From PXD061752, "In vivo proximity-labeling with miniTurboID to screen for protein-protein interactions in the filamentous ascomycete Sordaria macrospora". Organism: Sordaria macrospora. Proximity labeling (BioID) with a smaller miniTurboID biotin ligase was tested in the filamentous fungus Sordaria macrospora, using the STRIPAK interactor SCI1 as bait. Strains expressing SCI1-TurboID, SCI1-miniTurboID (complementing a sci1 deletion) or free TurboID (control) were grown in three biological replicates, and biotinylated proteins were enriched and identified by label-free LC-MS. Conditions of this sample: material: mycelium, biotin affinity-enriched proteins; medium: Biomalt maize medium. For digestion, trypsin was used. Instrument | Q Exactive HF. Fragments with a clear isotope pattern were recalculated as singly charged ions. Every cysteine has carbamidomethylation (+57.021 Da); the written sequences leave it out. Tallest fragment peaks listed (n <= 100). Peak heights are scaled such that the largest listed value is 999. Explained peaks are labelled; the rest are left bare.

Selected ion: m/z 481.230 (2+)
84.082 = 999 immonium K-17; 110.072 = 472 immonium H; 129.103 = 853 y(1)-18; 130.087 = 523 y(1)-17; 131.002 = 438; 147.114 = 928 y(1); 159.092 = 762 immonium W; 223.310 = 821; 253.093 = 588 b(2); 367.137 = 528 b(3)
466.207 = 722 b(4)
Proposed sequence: [+27.9949]-SHNVYWK
Certainty: 0.80
Other possibilities: S[+27.9949]HNVYWK - 0.10
Precursor neutral mass: 960.445 Da